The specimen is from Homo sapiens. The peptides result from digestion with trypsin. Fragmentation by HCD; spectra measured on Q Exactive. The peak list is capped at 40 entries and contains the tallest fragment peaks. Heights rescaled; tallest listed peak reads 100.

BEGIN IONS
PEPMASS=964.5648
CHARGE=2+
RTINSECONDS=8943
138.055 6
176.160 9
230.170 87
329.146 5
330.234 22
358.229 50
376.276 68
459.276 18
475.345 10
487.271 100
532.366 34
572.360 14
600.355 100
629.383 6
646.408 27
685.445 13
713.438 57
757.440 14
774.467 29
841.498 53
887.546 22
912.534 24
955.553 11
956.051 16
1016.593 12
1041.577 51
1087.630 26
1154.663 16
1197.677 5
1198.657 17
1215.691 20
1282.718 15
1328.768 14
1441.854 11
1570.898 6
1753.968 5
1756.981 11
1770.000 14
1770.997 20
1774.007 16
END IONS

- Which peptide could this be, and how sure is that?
  [+229.1629]-QELIQAEIQNGVK[+229.1629]
Conf.: 0.99

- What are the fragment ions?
  376.276 [y1], 475.345 [y2], 532.366 [y3], 646.408 [y4], 774.467 [y5], 887.546 [y6], 1016.593 [y7], 1087.630 [y8], 1215.691 [y9], 1328.768 [y10], 1441.854 [y11], 1570.898 [y12], 358.229 [b1], 487.271 [b2], 600.355 [b3], 713.438 [b4], 841.498 [b5], 912.534 [b6], 1041.577 [b7], 1154.663 [b8], 1282.718 [b9], 629.383 [y4-NH3], 757.440 [y5-NH3], 1197.677 [y9-H2O], 1198.657 [y9-NH3], 330.234 [a1], 459.276 [a2], 572.360 [a3], 685.445 [a4], 955.553 [precursor-H2O^2], 956.051 [precursor-NH3^2], 329.146 [int(QAE)], 230.170 [whole tag]

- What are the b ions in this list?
  b1, b2, b3, b4, b5, b6, b7, b8 and b9.

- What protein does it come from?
  Aminoacyl tRNA synthase complex-interacting multifunctional protein 1 (AIMP1, Q12904), residues 64 to 76.